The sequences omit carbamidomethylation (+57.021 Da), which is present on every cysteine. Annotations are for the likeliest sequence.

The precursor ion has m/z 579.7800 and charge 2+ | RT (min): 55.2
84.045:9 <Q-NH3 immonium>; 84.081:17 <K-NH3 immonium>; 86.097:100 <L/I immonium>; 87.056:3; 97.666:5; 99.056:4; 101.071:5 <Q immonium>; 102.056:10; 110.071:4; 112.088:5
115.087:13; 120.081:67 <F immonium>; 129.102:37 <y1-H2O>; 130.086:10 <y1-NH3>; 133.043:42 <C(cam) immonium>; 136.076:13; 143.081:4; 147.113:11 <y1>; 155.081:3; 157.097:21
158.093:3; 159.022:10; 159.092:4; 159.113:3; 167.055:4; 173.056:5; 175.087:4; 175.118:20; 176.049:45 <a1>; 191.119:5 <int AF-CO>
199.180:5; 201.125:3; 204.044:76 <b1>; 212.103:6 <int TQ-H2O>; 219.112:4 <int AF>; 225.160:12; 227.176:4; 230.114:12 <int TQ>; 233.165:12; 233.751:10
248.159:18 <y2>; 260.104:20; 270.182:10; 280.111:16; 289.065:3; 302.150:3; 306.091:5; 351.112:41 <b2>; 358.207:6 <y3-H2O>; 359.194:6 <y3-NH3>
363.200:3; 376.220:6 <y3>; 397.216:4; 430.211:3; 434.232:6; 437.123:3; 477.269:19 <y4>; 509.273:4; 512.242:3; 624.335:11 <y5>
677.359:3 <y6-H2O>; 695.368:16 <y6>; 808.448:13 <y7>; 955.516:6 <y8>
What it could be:
1) [Carbamyl]-CFLAFTQTK (probable)
Theoretical neutral mass: 1157.5539 Da
Error: -7.3 ppm
Organism: Homo sapiens
Precursor neutral mass: 1157.545 Da

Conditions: In terms of species, the sample is from Homo sapiens. Sample details: material: lung tissue; clinical group: lung squamous cell carcinoma tumor; method: label-free LC-MS/MS, Q Exactive, basic reversed-phase fractionation; fraction: bRPLC fraction 07. Cleavage enzyme: trypsin. Fragmentation was carried out by HCD.